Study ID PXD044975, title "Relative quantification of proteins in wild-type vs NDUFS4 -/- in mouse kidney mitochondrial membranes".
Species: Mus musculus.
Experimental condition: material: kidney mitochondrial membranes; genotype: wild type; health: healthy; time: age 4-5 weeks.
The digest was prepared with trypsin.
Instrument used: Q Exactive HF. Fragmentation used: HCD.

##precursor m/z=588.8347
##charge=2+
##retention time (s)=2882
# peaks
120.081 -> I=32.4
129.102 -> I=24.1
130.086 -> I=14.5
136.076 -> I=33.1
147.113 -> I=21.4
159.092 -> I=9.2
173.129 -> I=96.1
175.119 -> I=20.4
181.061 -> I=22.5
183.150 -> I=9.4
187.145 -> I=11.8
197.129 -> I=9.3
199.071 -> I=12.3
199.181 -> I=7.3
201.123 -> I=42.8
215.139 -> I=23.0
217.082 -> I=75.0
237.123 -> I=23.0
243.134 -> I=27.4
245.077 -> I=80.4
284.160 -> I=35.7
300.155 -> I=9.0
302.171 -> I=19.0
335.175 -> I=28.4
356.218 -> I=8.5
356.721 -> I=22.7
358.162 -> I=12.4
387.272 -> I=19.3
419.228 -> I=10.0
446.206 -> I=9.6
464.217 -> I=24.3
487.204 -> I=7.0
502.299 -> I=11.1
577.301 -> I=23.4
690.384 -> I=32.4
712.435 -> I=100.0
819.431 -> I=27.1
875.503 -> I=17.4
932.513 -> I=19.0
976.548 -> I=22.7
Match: SLTYPLDLVR
Estimated probability: 99%
Not ruled out: none
Formula: C54H89N13O16; Cleavages seen: 6 of 9; Protein match: Mitochondrial coenzyme A transporter SLC25A42 (Slc25a42, Q8R0Y8); Cleavage: one end was not made by the enzyme
Fragment annotation:
  712.435 y6
  173.129 a2
  201.123 b2
  284.160 b3-H2O
  136.076 imm. Y
  215.139 int LT
  356.721 y6²⁺
  976.548 y8
  175.119 y1
  387.272 y3
  302.171 b3
  875.503 y7
  187.145 int LT-CO
  502.299 y4
  197.129 int LT-H2O